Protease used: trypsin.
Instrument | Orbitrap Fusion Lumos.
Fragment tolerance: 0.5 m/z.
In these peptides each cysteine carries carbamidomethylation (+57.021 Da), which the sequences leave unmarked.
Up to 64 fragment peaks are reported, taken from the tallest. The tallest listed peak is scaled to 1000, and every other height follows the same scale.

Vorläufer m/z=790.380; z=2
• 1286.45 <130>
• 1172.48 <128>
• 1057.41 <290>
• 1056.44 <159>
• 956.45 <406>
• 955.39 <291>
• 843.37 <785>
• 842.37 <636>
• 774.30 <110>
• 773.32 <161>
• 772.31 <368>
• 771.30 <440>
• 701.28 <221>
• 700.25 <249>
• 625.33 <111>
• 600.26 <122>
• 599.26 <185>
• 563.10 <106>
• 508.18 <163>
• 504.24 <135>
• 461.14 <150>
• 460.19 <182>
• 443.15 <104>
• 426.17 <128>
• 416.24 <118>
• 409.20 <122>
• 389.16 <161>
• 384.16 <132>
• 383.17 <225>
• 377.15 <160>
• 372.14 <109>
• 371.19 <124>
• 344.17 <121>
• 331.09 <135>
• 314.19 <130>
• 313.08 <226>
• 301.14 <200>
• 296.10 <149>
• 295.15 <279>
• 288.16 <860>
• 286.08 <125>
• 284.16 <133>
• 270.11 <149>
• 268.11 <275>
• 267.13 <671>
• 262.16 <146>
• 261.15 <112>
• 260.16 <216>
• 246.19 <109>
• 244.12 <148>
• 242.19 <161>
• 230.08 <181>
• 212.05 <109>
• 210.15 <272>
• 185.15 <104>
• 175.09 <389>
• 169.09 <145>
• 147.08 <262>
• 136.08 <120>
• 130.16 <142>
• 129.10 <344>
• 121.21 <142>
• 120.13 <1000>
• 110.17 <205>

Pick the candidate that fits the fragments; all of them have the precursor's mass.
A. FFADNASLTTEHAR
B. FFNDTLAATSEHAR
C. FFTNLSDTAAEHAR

Answer: B, FFNDTLAATSEHAR.

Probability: 99%
Fragment assignments: immonium H = 110.17; y1 = 175.09; y2 = 246.19; a2 = 267.13; b2 = 295.15; y3 = 383.17; b3 = 409.20; y5 = 599.26; b5 = 625.33; y6 = 700.25; y7 = 771.30; y8 = 842.37; y9 = 955.39; y10 = 1056.44